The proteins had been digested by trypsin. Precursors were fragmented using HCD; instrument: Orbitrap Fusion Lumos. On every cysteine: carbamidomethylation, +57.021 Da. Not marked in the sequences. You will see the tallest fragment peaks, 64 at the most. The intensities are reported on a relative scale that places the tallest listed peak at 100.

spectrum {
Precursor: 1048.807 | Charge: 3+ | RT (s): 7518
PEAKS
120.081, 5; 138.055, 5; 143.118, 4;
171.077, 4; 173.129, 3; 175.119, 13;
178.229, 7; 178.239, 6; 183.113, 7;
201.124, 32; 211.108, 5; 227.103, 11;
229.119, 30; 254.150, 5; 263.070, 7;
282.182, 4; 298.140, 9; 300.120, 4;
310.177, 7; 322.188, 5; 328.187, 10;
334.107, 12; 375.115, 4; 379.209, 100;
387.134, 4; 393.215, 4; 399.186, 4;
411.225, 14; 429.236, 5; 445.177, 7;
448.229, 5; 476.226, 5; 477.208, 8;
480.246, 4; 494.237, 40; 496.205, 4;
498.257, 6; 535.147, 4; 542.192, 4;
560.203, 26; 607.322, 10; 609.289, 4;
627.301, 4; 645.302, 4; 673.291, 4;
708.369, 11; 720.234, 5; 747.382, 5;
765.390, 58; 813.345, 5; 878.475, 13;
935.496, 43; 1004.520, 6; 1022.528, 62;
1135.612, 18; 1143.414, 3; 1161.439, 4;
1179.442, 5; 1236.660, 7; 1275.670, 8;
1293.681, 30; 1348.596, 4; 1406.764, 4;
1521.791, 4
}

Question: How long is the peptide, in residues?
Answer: It has 30 residues.

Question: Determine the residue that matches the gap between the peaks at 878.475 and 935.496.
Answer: It works out to 57.021, which fits glycine (G) (residue mass 57.021).

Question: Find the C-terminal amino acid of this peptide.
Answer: Arginine, written R.

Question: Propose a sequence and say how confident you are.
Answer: EVVTSEDGSDCPEAM(ox)DLGTLSGIGTLDGFR
Estimated confidence: confident
Competing matches: n/a

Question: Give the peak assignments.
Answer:
| m/z | ion |
|---|---|
| 120.081 | immonium F |
| 175.119 | y1 |
| 201.124 | a2 |
| 211.108 | b2-H2O |
| 227.103 | int. PE |
| 229.119 | b2 |
| 263.070 | int. M(ox)D |
| 298.140 | int. PEA |
| 310.177 | b3-H2O |
| 322.188 | y2 |
| 328.187 | b3 |
| 334.107 | int. AM(ox)D |
| 375.115 | int. DGSD |
| 379.209 | y3 |
| 387.134 | int. CPE |
| 411.225 | b4-H2O |
| 429.236 | b4 |
| 445.177 | int. PEAM(ox) |
| 476.226 | y4-H2O |
| 477.208 | y4-NH3 |
| 494.237 | y4 |
| 498.257 | b5-H2O |
| 560.203 | int. PEAM(ox)D |
| 607.322 | y5 |
| 627.301 | b6-H2O |
| 673.291 | int. PEAM(ox)DL |
| 708.369 | y6 |
| 747.382 | y7-H2O |
| 765.390 | y7 |
| 878.475 | y8 |
| 935.496 | y9 |
| 1004.520 | y10-H2O |
| 1022.528 | y10 |
| 1135.612 | y11 |
| 1161.439 | b11-H2O |
| 1179.442 | b11 |
| 1236.660 | y12 |
| 1275.670 | y13-H2O |
| 1293.681 | y13 |
| 1406.764 | y14 |
| 1521.791 | y15 |

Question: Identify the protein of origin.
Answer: Fibrinogen alpha chain (FGA, P02671), residues 481 to 510.